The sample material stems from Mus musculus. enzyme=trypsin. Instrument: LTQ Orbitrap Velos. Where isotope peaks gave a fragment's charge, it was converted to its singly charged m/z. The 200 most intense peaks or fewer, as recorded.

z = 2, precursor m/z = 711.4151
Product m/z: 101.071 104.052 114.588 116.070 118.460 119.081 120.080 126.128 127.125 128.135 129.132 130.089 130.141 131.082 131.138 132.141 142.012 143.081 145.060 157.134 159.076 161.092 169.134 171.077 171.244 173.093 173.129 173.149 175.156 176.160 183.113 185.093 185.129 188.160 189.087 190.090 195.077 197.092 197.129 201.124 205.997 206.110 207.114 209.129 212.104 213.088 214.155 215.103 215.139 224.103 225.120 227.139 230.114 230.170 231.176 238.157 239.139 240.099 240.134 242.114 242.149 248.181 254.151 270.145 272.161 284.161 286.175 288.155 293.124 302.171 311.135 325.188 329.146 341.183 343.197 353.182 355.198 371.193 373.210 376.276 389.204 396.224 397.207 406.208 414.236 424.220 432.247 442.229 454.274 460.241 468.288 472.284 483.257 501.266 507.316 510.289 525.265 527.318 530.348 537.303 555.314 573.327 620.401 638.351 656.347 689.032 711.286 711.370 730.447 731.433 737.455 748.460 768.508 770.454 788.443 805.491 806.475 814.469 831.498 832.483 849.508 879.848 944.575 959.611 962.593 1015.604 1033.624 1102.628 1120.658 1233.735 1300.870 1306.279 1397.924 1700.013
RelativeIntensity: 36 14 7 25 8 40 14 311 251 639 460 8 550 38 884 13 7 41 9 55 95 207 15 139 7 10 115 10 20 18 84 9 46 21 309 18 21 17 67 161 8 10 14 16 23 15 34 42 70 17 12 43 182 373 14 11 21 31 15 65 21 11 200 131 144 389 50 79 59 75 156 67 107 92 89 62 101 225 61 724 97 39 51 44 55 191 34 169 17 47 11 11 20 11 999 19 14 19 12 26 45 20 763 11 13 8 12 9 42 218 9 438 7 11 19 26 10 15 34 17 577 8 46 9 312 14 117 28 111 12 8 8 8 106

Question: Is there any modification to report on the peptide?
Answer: Yes, the peptide bears a TMT 6/10/11-plex tag on K11.

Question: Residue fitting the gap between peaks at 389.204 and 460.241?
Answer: Taking the difference yields 71.037, in agreement with alanine (A), residue mass 71.037.

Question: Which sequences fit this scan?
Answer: TSLSALTQLMK[+229.1629] (high)

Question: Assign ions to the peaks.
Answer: y1 = 376.276, y2 = 507.316, y3 = 620.401, y4 = 748.460, y5 = 849.508, y6 = 962.593, y7 = 1033.624, y8 = 1120.658, y9 = 1233.735, b2 = 189.087, b3 = 302.171, b4 = 389.204, b5 = 460.241, b6 = 573.327, y4-18 = 730.447, y4-17 = 731.433, y5-18 = 831.498, y5-17 = 832.483, y6-18 = 944.575, b2-18 = 171.077, b3-18 = 284.161, b4-18 = 371.193, b5-18 = 442.229, b6-18 = 555.314, a2 = 161.092, a5 = 432.247, internal SA-28 = 131.082, internal AL-28 = 157.134, internal SA = 159.076, internal SL-28 = 173.129, internal SL-18 = 183.113, internal AL = 185.129, internal LT-18 = 197.129, internal SL = 201.124, internal TQ-18 = 212.104, internal QL-28 = 214.155, internal LT = 215.139, internal TQ = 230.114, internal QL = 242.149, internal LSA-18 = 254.151, internal SLS-18 = 270.145, internal LSA = 272.161, internal ALT = 286.175, internal SLS = 288.155, internal LTQ-18 = 325.188, internal LTQ = 343.197, internal SALT = 373.210, internal ALTQ = 414.236, imm(Q) = 101.071, imm(M) = 104.052, tag ion = 230.170, tag reporter = 126.128, tag reporter = 127.125, tag reporter = 128.135, tag reporter = 129.132, tag reporter = 130.141, tag reporter = 131.138, tag reporter+i = 132.141, b2+i = 190.090, tag ion+i = 231.176

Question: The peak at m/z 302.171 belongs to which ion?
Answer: m/z 302.171 corresponds to b3, i.e. the first 3 residues (TSL), charge 1+.